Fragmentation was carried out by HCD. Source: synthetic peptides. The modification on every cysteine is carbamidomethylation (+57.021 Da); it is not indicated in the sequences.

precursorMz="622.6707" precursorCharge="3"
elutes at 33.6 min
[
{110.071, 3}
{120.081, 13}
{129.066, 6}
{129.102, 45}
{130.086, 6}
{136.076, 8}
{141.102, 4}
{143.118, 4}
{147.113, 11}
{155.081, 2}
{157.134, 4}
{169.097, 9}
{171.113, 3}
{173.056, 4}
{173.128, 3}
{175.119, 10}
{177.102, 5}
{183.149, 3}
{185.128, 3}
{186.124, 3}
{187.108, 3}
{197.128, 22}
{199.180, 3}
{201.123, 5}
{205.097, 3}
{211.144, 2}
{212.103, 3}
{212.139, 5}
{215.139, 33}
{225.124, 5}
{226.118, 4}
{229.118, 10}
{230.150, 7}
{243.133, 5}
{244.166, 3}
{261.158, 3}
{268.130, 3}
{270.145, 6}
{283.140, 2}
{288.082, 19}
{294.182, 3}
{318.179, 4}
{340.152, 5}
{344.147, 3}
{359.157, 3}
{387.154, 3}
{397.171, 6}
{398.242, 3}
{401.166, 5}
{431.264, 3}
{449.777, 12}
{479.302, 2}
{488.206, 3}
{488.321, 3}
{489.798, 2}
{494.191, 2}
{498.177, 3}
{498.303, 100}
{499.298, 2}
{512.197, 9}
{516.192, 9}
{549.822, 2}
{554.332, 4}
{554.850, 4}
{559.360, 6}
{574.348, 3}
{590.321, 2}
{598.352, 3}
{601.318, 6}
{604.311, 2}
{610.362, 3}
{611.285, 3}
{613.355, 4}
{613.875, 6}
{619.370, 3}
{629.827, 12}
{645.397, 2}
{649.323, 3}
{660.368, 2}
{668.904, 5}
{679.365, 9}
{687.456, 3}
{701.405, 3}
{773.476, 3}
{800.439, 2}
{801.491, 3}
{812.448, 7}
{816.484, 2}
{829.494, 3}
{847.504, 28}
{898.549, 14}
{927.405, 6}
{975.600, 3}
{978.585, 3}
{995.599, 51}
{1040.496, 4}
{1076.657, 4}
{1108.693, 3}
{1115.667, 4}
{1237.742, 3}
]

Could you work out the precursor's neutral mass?
1864.990 Da, found by subtracting 1.00728 from the m/z and multiplying the difference by 3.

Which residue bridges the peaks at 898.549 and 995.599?
Spacing 97.050 -> proline (P), residue mass 97.053.

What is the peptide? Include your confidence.
EIDGDVEIPPNKATVLR
Estimated confidence: 99%

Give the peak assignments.
173.06,internal-DG
173.13,internal-TV-CO
175.12,y(1)
183.15,internal-IP-CO
201.12,internal-TV
211.14,internal-IP
212.10,internal-PN
215.14,a(2)
225.12,b(2)-H2O
229.12,internal-ID
243.13,b(2)
288.08,internal-DGD
340.15,b(3)-H2O
344.15,internal-DVE
387.15,internal-DGDV
397.17,b(4)-H2O
401.17,internal-IDGD
449.78,y(8)²⁺
488.32,y(4)
489.80,y(9)-NH3²⁺
498.30,y(9)²⁺
512.20,b(5)-H2O
554.85,y(10)²⁺
559.36,y(5)
610.36,y(11)-H2O²⁺
619.37,y(11)²⁺
668.90,y(12)²⁺
687.46,y(6)
801.49,y(7)
812.45,y(15)²⁺
898.55,y(8)
978.59,y(9)-NH3
995.60,y(9)
1108.69,y(10)
1237.74,y(11)